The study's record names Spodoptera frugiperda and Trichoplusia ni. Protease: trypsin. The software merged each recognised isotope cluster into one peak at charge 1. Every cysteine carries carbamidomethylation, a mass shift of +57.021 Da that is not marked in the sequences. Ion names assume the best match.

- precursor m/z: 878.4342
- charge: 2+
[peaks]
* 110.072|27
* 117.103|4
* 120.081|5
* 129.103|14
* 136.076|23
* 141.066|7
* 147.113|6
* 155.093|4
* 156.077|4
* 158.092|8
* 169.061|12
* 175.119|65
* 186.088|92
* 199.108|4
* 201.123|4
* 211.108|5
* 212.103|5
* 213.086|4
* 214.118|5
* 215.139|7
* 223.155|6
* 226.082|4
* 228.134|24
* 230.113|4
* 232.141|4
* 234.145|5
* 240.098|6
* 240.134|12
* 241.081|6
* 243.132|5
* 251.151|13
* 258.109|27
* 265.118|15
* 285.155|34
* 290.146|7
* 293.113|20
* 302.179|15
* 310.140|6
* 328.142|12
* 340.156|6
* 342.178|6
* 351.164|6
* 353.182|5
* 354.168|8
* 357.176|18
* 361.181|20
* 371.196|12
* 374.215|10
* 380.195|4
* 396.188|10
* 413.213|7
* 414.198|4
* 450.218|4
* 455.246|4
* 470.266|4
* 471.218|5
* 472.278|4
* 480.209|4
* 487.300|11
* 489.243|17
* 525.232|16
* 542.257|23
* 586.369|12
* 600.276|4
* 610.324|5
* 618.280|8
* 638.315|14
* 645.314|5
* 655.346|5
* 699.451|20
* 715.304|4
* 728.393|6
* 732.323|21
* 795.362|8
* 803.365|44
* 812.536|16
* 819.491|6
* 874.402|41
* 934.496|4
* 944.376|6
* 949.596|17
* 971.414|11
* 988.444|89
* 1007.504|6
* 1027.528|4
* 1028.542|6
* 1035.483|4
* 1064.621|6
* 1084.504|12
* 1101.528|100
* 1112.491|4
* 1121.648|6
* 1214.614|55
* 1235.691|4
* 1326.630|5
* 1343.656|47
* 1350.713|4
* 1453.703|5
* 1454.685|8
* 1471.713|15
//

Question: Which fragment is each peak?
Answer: y1 +R 175.12 | y2 +D 290.15 | y3 +A 361.18 | y4 +Q 489.24 | y5 +E 618.28 | y6 +N 732.32 | y7 +A 803.37 | y8 +A 874.40 | y9 +N 988.44 | y10 +L 1101.53 | y11 +I 1214.61 | y12 +E 1343.66 | y13 +Q 1471.71 | b2 +AN 186.09 | b3 +V 285.16 | b4 +Q 413.21 | b5 +E 542.26 | b6 +I 655.35 | y5-H2O 600.28 | y6-NH3 715.30 | y9-NH3 971.41 | y10-NH3 1084.50 | y12-NH3 1326.63 | y13-H2O 1453.70 | y13-NH3 1454.69 | b2-NH3 169.06 | b4-NH3 396.19 | b5-NH3 525.23 | b6-NH3 638.32 | a2 158.09 | internal NV 214.12 | internal EI-CO 215.14 | internal VQ 228.13 | internal QE-CO 230.11 | internal QE-H2O 240.10 | internal EI 243.13 | internal QE 258.11 | internal NVQ 342.18 | internal VQE 357.18 | internal NVQE 471.22

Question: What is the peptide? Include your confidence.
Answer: ANVQEILNAANEQADR (firm, 99%)